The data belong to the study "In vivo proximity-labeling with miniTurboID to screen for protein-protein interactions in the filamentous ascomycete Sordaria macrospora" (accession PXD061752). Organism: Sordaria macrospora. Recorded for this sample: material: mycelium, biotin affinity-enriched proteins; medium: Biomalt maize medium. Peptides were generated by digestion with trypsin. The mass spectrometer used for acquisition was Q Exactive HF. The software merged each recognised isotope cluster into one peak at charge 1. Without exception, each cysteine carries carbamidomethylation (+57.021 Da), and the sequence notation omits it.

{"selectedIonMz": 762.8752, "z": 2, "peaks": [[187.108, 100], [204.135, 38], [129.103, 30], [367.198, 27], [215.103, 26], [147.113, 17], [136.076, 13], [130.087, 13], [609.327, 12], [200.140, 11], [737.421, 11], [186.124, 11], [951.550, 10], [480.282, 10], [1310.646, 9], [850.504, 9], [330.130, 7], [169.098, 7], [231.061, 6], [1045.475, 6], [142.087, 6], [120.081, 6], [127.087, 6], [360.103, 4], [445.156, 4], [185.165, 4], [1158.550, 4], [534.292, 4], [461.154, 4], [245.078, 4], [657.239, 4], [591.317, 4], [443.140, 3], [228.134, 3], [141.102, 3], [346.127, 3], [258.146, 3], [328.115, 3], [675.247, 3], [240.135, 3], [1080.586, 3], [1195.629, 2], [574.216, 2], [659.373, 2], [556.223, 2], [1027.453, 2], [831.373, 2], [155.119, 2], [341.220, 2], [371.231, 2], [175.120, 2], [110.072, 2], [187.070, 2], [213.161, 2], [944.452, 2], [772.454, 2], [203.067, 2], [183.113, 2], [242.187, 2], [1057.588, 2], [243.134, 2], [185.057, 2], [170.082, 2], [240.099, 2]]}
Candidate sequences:
#1 DVDDETLKEIYGK, 0.99
Formula: C66H105N15O26; Calculated monoisotopic mass: 1523.7355 Da; Share of listed intensity explained: 83%; Cleavages seen: 11 of 12; Protein's organism: Sordaria macrospora; Neutral mass: 1523.736 Da; Order not fixed by the main ion series: D1-V2
Interpreted peaks: 129.103 (y1-H2O+), 130.087 (y1-NH3+), 136.076 (Imm-Y), 147.113 (y1+), 186.124 (y2-H2O+), 187.108 (a2+), 203.067 (int DD-CO), 204.135 (y2+), 215.103 (b2+), 231.061 (int DD), 240.135 (int KE-H2O), 242.187 (int LK), 243.134 (int EI), 245.078 (int DE), 258.146 (int KE), 328.115 (int DET-H2O), 330.130 (b3+), 346.127 (int DET), 360.103 (int DDE), 367.198 (y3+), 371.231 (int LKE), 445.156 (b4+), 461.154 (int DDET), 480.282 (y4+), 534.292 (int KEIY), 591.317 (y5-H2O+), 609.327 (y5+), 657.239 (b6-H2O+), 675.247 (b6+), 737.421 (y6+), 850.504 (y7+), 951.550 (y8+), 1027.453 (b9-H2O+), 1045.475 (b9+), 1080.586 (y9+), 1158.550 (b10+), 1195.629 (y10+), 1310.646 (y11+)